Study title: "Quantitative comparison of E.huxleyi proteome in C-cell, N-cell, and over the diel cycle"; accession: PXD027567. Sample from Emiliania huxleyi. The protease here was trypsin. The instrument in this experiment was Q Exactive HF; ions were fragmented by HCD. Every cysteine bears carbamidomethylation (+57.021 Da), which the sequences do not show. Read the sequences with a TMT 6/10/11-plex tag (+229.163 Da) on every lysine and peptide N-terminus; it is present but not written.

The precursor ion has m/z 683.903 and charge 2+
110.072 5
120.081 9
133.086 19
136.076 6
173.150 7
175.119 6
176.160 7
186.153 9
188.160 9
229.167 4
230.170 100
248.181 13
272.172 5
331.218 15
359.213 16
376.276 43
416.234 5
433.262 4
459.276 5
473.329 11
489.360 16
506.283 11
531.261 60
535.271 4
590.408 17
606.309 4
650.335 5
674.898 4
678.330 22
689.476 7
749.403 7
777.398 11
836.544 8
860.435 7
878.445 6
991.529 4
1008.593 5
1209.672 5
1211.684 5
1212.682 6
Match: EGDFVTLK
Confidence: almost certain, 99%
Modifications: only the fixed ones
Formula: C57[13C]8H105N11[15N]2O18
Share of listed intensity explained: 72%
Cleavages seen: 7 of 7
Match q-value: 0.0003
From protein: Large ribosomal subunit protein uL2c (rpl2, Q4G362)
Position in protein: 168-175
Measured neutral mass: 1365.791 Da
Peaks accounted for: 120.081 [imm(F)] | 230.170 [intact tag] | 331.218 [a1] | 359.213 [b1] | 376.276 [y1] | 416.234 [b2] | 489.360 [y2] | 531.261 [b3] | 590.408 [y3] | 650.335 [a4] | 674.898 [prec-H2O++] | 678.330 [b4] | 689.476 [y4] | 749.403 [a5] | 777.398 [b5] | 836.544 [y5] | 860.435 [b6-H2O] | 878.445 [b6] | 991.529 [b7] | 1008.593 [y7]